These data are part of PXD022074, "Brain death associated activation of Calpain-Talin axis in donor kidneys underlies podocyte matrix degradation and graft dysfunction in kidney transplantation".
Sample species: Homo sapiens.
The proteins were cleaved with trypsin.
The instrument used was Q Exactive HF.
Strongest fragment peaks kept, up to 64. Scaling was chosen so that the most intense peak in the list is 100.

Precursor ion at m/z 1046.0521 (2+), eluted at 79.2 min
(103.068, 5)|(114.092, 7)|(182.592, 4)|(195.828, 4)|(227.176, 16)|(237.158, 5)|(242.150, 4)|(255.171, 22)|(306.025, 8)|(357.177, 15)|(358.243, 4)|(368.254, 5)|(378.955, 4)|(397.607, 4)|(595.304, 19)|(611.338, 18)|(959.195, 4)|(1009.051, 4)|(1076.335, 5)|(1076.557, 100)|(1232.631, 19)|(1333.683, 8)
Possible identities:
1. (+42.01)-VILQDFTGVPAVVDFAAMR: 40%
Precursor neutral mass: 2090.090 Da
Fragment assignments:
y5+: 595.304
y10+: 1076.557
y12+ +GV: 1232.631
y13+ +T: 1333.683
b2+ +(+42.01)-VI: 255.171
b3+ +L: 368.254
b5+ +QD: 611.338
b2-H2O+: 237.158
a1+: 114.092
a2+: 227.176
internal-LQ: 242.150
internal-LQD: 357.177